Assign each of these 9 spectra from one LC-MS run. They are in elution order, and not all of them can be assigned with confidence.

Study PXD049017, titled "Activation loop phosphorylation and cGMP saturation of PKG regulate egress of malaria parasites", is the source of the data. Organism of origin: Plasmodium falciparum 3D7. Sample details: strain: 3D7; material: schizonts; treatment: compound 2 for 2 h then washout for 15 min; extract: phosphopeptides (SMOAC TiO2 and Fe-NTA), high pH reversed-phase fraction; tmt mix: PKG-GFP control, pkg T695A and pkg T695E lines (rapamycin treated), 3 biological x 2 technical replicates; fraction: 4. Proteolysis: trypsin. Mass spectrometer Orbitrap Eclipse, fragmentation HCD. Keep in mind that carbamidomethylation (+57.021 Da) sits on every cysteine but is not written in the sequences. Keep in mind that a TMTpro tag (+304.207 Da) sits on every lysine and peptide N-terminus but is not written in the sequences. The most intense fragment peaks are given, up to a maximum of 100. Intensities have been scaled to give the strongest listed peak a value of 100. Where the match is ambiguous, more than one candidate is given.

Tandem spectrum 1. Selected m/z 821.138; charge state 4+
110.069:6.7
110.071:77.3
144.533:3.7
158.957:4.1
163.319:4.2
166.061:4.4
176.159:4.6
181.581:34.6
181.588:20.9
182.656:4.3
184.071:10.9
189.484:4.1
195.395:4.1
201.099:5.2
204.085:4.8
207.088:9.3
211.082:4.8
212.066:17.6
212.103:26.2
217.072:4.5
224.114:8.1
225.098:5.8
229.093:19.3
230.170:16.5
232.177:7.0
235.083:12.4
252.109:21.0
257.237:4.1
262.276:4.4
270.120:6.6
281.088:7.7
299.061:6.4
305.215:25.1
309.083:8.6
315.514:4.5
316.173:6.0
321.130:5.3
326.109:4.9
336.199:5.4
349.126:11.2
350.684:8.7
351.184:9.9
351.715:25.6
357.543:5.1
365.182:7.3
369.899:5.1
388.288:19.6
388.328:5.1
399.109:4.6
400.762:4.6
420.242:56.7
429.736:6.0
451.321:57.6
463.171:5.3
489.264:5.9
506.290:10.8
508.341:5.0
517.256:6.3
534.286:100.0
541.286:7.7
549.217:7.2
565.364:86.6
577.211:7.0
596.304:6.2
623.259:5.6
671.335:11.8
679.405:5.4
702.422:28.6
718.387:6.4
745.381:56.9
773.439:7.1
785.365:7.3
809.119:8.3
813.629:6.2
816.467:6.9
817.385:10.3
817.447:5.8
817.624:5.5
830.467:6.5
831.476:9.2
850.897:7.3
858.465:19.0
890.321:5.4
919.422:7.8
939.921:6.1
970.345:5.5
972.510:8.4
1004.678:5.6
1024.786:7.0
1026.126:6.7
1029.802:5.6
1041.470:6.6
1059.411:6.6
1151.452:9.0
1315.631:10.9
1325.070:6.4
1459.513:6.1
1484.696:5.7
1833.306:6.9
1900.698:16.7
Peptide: DNPNINNNN(deam)NHNNTNNNNNNHNK
Chance of being right: 0.20
Close rivals: DNPNINNN(deam)NNHNNTNNNNNNHNK (confidence 0.10); DNPNINN(deam)NNNHNNTNNNNNNHNK (confidence 0.10); DNPNINNNNN(deam)HNNTNNNNNNHNK (confidence 0.05); other (confidence 0.55)
Labelled peaks for the leading candidate: y1 451.32, y2 565.36, y3 702.42, y3(2+) 351.72, y4 816.47, y15(2+) 1041.47, b1 420.24, b2 534.29, b4 745.38, b5 858.47, b6 972.51, b9 1315.63, b2-NH3 517.26, b14-NH3(2+) 939.92, a2 506.29, a5 830.47, internal NN-CO 201.10, internal NP 212.10, internal NH-CO 224.11, internal NN 229.09, internal NH 252.11, imm. H 110.07, tag ion 305.22

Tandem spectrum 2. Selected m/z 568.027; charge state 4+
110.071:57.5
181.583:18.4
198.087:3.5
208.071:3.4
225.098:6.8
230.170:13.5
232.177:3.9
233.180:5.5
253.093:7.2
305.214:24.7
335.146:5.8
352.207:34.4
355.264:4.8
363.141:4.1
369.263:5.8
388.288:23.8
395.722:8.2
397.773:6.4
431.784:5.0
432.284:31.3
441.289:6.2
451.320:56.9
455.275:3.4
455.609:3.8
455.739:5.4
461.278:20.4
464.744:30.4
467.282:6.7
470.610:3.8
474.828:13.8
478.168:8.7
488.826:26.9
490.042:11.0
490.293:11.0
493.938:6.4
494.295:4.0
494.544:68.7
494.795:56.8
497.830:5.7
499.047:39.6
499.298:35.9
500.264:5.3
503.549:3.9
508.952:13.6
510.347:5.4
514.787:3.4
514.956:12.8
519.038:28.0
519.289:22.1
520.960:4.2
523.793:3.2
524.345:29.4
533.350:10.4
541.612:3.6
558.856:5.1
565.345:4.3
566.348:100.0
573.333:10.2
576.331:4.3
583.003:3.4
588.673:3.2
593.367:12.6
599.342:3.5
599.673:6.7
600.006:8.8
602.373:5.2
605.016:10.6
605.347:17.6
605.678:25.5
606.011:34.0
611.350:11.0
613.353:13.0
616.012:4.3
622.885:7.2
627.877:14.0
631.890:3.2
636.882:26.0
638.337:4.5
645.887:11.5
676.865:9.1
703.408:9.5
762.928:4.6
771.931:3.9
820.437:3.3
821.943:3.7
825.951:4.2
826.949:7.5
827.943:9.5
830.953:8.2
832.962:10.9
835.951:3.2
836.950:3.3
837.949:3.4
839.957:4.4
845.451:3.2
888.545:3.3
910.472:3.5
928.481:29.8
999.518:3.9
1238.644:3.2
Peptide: KGS(ph)IAS(ph)S(ph)SHDK
Chance of being right: 0.75
Close rivals: KGS(ph)IASS(ph)S(ph)HDK (confidence 0.15); KGS(ph)IAS(ph)SS(ph)HDK (confidence 0.05)
Too few site-determining ions to place the modification firmly.
Labelled peaks for the leading candidate: y1 451.32, y2 566.35, y3 703.41, y3(2+) 352.21, y4(2+) 395.72, b1(2+) 369.26, b2(2+) 397.77, b5(2+) 573.33, b3-H3PO4(2+) 432.28, b4-H3PO4(2+) 488.83, b5-H3PO4(2+) 524.35, imm. H 110.07, tag ion 305.21

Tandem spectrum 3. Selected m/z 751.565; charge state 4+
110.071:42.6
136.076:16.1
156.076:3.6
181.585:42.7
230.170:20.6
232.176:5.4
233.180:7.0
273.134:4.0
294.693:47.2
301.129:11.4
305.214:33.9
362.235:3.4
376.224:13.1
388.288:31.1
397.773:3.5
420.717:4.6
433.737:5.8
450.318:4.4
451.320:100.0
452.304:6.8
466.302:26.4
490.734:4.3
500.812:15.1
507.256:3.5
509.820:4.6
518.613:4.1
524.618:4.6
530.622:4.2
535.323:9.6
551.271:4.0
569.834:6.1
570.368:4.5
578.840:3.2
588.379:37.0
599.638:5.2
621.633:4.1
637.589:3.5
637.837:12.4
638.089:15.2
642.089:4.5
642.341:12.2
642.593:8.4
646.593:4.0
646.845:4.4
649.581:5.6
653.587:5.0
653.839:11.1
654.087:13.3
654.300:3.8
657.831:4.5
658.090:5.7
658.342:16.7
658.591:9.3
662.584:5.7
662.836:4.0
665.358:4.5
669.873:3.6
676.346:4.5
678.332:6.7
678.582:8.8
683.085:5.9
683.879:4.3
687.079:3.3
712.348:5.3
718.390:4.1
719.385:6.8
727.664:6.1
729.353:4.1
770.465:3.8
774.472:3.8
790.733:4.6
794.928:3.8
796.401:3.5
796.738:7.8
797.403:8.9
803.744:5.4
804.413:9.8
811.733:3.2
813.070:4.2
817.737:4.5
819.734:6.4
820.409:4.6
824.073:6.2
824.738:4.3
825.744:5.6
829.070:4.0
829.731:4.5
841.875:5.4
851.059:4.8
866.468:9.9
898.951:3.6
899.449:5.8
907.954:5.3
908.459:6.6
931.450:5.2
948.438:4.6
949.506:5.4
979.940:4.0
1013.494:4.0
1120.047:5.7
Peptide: GKHS(ph)S(ph)S(ph)NNS(ph)YM(ox)DYHK
Chance of being right: 0.45
Close rivals: GKHS(ph)S(ph)S(ph)NNSY(ph)M(ox)DYHK (confidence 0.15); GKHS(ph)SS(ph)NNS(ph)Y(ph)M(ox)DYHK (confidence 0.15); GKHS(ph)S(ph)SNNS(ph)Y(ph)M(ox)DYHK (confidence 0.10)
Too few site-determining ions to place the modification firmly.
Labelled peaks for the leading candidate: y1 451.32, y2 588.38, y2(2+) 294.69, y3(2+) 376.22, y4 866.47, y4(2+) 433.74, y5(2+) 507.26, b1 362.24, b2(2+) 397.77, b3(2+) 466.30, y2-H2O 570.37, y5-CH4SO 949.51, b4-H3PO4(2+) 500.81, imm. H 110.07, imm. Y 136.08, tag ion 305.21

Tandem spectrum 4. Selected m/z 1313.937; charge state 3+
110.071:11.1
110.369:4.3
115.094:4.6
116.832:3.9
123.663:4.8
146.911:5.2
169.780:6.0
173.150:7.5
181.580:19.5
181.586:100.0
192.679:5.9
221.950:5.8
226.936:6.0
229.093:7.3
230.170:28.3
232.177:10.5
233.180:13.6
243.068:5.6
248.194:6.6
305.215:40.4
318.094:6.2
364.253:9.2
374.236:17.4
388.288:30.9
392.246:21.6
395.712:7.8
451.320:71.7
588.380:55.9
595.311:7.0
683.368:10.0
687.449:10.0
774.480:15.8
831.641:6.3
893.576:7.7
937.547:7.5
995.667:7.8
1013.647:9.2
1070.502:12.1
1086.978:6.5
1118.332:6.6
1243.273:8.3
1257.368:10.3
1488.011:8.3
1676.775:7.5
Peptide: SYQGSQDYDDKES(ph)VNSSS(ph)QQYSVHK as its M+1 isotope
Chance of being right: 0.10
Close rivals: SYQGSQDYDDKESVNSS(ph)S(ph)QQYSVHK as its M+1 isotope (confidence 0.10); SYQGSQDYDDKESVNS(ph)SS(ph)QQYSVHK as its M+1 isotope (confidence 0.10); SYQGSQDY(ph)DDKESVNSSS(ph)QQYSVHK as its M+1 isotope (confidence 0.10); other (confidence 0.60)
Too few site-determining ions to place the modification firmly.
Labelled peaks for the leading candidate: y1 451.32, y2 588.38, y3 687.45, y4 774.48, y5 937.55, b1 392.25, b3 683.37, b7 1070.50, a1 364.25, imm. H 110.07, tag ion 305.22

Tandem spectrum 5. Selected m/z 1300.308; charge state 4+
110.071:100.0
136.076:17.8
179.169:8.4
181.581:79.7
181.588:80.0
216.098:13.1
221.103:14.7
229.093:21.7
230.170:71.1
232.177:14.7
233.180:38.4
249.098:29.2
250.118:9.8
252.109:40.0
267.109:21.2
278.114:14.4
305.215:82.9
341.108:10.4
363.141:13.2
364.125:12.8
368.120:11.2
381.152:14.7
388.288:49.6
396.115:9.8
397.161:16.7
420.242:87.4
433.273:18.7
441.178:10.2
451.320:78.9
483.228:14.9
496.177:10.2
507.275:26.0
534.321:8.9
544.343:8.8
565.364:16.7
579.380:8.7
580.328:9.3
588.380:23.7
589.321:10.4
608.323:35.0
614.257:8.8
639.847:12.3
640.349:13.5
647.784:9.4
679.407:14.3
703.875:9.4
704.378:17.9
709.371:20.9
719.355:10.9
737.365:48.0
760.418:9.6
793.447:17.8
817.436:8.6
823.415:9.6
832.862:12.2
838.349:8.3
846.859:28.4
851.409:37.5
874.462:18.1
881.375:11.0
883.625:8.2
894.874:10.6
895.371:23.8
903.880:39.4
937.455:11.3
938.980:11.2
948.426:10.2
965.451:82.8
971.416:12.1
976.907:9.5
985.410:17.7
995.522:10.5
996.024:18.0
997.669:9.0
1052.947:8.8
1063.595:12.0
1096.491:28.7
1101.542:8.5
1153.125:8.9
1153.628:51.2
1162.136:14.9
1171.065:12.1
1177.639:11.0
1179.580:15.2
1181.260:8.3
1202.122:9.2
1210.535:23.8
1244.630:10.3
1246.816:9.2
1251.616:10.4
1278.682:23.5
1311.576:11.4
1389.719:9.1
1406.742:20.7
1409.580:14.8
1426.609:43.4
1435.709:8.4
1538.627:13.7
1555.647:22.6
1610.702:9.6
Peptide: DSTENNMNTDEHNYYNNGNIS(ph)S(ph)NDLENNIQTNNRNNNK as its M+1 isotope
Chance of being right: 0.40
Close rivals: DSTENNMNTDEHNYY(ph)NNGNIS(ph)SNDLENNIQTNNRNNNK as its M+1 isotope (confidence 0.20); DSTENNMNTDEHNYY(ph)NNGNISS(ph)NDLENNIQTNNRNNNK as its M+1 isotope (confidence 0.20); DSTENNMNTDEHNYY(ph)NN(deam)GNISS(ph)NDLENNIQTNNRNNNK (confidence 0.10)
Labelled peaks for the leading candidate: y1 451.32, y2 565.36, y3 679.41, y4 793.45, y6 1063.60, y7 1177.64, y7(2+) 589.32, y8 1278.68, y8(2+) 639.85, y9 1406.74, y9(2+) 703.88, y10(2+) 760.42, y11(2+) 817.44, y12(2+) 874.46, y13(2+) 938.98, y14(2+) 995.52, b1 420.24, b2 507.28, b3 608.32, b4 737.37, b5 851.41, b6 965.45, b7 1096.49, b8 1210.54, b9 1311.58, b10 1426.61, b11 1555.65, b12(2+) 846.86, b13(2+) 903.88, b14(2+) 985.41, y9-NH3 1389.72, y16-NH3(2+) 1101.54, b4-H2O 719.36, b6-NH3 948.43, b10-NH3 1409.58, b11-NH3 1538.63, b12-NH3(2+) 838.35, b13-H2O(2+) 894.87, b13-NH3(2+) 895.37, b14-NH3(2+) 976.91, a3 580.33, a4 709.37, a5 823.42, a6 937.46, internal NT 216.10, internal NN 229.09, internal EH-H2O 249.10, internal NY-CO 250.12, internal HN 252.11, internal EH 267.11, internal NY 278.11, internal EHN-H2O 363.14, internal EHN 381.15, internal NYY 441.18, internal DEHN 496.18, imm. H 110.07, imm. Y 136.08, tag ion 305.22, y8(2+) 13C 640.35, y9(2+) 13C 704.38, y14(2+) 13C 996.02

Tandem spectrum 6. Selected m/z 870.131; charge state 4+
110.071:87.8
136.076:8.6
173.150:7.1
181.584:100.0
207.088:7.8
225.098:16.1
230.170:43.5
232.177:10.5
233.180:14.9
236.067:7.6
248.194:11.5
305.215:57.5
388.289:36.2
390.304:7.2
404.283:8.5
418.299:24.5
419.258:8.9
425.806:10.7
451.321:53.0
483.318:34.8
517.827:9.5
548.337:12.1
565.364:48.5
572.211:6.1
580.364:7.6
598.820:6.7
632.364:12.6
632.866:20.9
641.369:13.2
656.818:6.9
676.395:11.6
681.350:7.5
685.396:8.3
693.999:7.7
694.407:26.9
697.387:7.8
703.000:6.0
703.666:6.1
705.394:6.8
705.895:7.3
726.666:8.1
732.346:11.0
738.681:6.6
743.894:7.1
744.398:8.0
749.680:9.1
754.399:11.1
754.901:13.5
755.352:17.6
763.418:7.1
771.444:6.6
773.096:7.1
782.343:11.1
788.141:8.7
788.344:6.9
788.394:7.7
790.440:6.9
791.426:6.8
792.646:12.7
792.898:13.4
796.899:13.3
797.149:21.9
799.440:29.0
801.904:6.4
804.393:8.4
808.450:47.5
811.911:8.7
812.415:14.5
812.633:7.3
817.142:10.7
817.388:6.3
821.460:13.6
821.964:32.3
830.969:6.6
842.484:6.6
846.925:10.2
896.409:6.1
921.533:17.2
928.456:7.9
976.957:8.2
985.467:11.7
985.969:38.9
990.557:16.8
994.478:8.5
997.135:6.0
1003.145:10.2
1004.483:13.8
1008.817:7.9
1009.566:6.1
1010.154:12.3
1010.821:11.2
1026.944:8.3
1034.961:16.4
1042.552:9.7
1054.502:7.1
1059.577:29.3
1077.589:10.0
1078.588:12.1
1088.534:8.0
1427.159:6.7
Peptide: IKDS(ph)NDEDDS(ph)YDHSS(ph)INENK
Chance of being right: 0.65
Close rivals: IKDS(ph)NDEDDSY(ph)DHSS(ph)INENK (confidence 0.25)
Too few site-determining ions to place the modification firmly.
Labelled peaks for the leading candidate: y1 451.32, y2 565.36, y3 694.41, y4 808.45, y5 921.53, y6 1088.53, y8(2+) 656.82, b1 418.30, b2(2+) 425.81, b3(2+) 483.32, b6(2+) 681.35, y2-NH3 548.34, y3-H2O 676.40, y4-H2O 790.44, y4-NH3 791.43, y6-H3PO4 990.56, y7-H3PO4 1077.59, b4-H3PO4(2+) 517.83, b6-H3PO4(2+) 632.36, b8-H3PO4(2+) 754.40, b9-H3PO4(2+) 811.91, a1 390.30, imm. H 110.07, imm. Y 136.08, tag ion 305.22, b8-H3PO4(2+) 13C 754.90, b9-H3PO4(2+) 13C 812.42, y7-H3PO4 13C 1078.59

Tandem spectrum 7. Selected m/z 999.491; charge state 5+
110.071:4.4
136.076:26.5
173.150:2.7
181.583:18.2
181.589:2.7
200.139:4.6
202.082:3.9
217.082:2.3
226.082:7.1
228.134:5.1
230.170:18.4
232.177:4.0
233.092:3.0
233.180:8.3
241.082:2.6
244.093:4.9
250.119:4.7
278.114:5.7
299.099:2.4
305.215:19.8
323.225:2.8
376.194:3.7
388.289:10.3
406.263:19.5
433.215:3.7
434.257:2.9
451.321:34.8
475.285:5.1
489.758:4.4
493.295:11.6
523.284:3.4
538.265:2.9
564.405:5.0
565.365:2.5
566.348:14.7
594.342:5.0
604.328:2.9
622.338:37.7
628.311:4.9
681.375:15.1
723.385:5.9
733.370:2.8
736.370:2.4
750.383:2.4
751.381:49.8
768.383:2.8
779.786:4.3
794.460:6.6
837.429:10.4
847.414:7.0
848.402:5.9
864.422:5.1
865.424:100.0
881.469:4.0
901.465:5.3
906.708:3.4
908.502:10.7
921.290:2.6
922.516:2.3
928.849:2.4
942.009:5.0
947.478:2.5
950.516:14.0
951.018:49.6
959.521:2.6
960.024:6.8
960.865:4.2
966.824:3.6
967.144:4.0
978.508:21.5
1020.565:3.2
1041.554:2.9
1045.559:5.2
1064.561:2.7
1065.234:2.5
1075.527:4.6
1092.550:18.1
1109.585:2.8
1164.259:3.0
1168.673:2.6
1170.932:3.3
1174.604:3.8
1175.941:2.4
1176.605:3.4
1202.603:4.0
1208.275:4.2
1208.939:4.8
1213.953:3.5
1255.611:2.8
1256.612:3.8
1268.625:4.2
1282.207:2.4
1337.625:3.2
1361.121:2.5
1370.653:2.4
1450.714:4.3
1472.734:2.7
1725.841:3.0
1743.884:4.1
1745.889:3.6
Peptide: TSEENINYNSNNSNENSVQDKKS(ph)VEEHNIDDK as its M+2 isotope
Chance of being right: 0.25
Close rivals: TSEENINYN(deam)SNNSNENSVQDKKS(ph)VEEHNIDDK as its M+1 isotope (confidence 0.20); TSEENINYNSN(deam)NSNENSVQDKKS(ph)VEEHNIDDK as its M+1 isotope (confidence 0.10); TSEENINYNSNNSN(deam)ENSVQDKKS(ph)VEEHNIDDK as its M+1 isotope (confidence 0.10); other (confidence 0.35)
The 1 Da shift has two readings: isotope or deamidation.
Labelled peaks for the leading candidate: y1 451.32, y2 566.35, y3 681.38, y4 794.46, y5 908.50, y6 1045.56, y6(2+) 523.28, y7 1174.60, y23(3+) 1208.28, b1 406.26, b2 493.30, b3 622.34, b4 751.38, b5 865.42, b6 978.51, b7 1092.55, b8 1255.61, y10-H3PO4(2+) 736.37, y12-H3PO4(2+) 1168.67, b2-H2O 475.29, b3-H2O 604.33, b4-H2O 733.37, b5-H2O 847.41, b5-NH3 848.40, b7-NH3 1075.53, a3 594.34, a4 723.39, a5 837.43, a6 950.52, a7 1064.56, internal NI-CO 200.14, internal NS 202.08, internal SE 217.08, internal EN-H2O 226.08, internal NI 228.13, internal EN 244.09, internal NY-CO 250.12, internal NY 278.11, imm. H 110.07, imm. Y 136.08, tag ion 305.22, b8 13C 1256.61

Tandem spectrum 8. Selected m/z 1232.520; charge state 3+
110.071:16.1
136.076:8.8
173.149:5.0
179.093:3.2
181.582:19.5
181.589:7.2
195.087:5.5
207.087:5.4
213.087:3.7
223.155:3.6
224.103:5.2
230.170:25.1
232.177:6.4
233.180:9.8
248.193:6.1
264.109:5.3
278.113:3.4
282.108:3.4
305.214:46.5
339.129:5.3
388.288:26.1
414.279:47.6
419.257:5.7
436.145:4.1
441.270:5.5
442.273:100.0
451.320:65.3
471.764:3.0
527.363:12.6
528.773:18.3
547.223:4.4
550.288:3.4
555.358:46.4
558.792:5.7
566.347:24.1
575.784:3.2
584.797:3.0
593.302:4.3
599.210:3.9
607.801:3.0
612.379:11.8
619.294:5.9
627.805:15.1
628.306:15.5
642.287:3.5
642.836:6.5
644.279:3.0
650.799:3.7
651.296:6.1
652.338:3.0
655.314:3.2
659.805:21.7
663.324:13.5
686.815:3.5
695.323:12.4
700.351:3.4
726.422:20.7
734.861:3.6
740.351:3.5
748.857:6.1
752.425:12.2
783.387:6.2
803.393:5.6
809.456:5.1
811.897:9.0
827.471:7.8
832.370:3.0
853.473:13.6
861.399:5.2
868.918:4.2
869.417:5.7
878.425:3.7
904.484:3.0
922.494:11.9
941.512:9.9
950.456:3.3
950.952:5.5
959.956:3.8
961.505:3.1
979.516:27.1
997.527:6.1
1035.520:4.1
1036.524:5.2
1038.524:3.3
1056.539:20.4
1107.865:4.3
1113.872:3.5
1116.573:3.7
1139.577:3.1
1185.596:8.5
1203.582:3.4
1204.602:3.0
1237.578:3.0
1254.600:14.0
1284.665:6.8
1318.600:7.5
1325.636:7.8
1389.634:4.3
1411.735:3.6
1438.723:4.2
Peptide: HIGNTNDM(ox)DAIYNGPS(ph)DVS(ph)HGS(ph)TWDK
Chance of being right: 0.50
Close rivals: HIGNTNDM(ox)DAIY(ph)NGPS(ph)DVSHGS(ph)TWDK (confidence 0.35); HIGNTNDM(ox)DAIY(ph)NGPSDVS(ph)HGS(ph)TWDK (confidence 0.15)
Too few site-determining ions to place the modification firmly.
Labelled peaks for the leading candidate: y1 451.32, y2 566.35, y3 752.43, y4 853.47, b1 442.27, b2 555.36, b3 612.38, b4 726.42, b5 827.47, b6 941.51, b7 1056.54, b7(2+) 528.77, b8 1203.58, b9 1318.60, b9(2+) 659.81, b10 1389.63, b10(2+) 695.32, y5-H3PO4 922.49, y6-H3PO4 979.52, y7-H3PO4 1116.57, y7-H3PO4(2+) 558.79, y8-H3PO4(2+) 642.29, b5-H2O 809.46, b7-H2O 1038.52, b8-CH4SO 1139.58, b9-CH4SO 1254.60, b9-H2O(2+) 650.80, b9-NH3(2+) 651.30, b10-CH4SO 1325.64, b10-NH3(2+) 686.82, b11-CH4SO 1438.72, a1 414.28, a2 527.36, internal HG 195.09, internal YN 278.11, imm. H 110.07, imm. Y 136.08, tag ion 305.21

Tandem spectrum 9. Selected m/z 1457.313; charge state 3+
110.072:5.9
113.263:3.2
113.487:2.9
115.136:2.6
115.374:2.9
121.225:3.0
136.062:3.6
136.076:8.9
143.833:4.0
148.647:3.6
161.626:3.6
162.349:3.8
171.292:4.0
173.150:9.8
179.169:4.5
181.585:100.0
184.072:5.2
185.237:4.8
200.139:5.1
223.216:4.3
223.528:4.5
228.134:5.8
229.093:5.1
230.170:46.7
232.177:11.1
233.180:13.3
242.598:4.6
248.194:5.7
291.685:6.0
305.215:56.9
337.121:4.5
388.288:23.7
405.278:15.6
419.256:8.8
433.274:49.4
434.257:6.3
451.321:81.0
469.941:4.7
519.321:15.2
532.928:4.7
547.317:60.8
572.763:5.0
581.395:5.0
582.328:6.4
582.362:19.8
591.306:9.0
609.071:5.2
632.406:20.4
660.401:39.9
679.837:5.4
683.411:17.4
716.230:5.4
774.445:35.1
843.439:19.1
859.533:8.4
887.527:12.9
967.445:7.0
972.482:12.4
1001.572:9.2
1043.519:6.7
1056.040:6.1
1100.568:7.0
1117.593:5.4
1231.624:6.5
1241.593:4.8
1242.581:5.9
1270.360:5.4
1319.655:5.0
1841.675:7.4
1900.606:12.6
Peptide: QNINLNDDNTKDDAS(ph)NYNYEES(ph)AECTMK as its M+1 isotope
Chance of being right: 0.25
Close rivals: QNINLNDDNTKDDASNYNY(ph)EES(ph)AECTMK as its M+1 isotope (confidence 0.15); QNINLNDDNTKDDASNY(ph)NYEES(ph)AECTMK as its M+1 isotope (confidence 0.15); QNINLNDDNT(ph)KDDASNYNYEES(ph)AECTMK as its M+1 isotope (confidence 0.10); other (confidence 0.35)
Too few site-determining ions to place the modification firmly.
Labelled peaks for the leading candidate: y1 451.32, y2 582.36, y2(2+) 291.69, y3 683.41, y4 843.44, y5 972.48, y6 1043.52, b1 433.27, b2 547.32, b3 660.40, b4 774.45, b5 887.53, b6 1001.57, b8 1231.62, y8-H3PO4 1241.59, a1 405.28, a2 519.32, a3 632.41, a5 859.53, internal NI-CO 200.14, internal NI 228.13, imm. Y 136.08, tag ion 305.22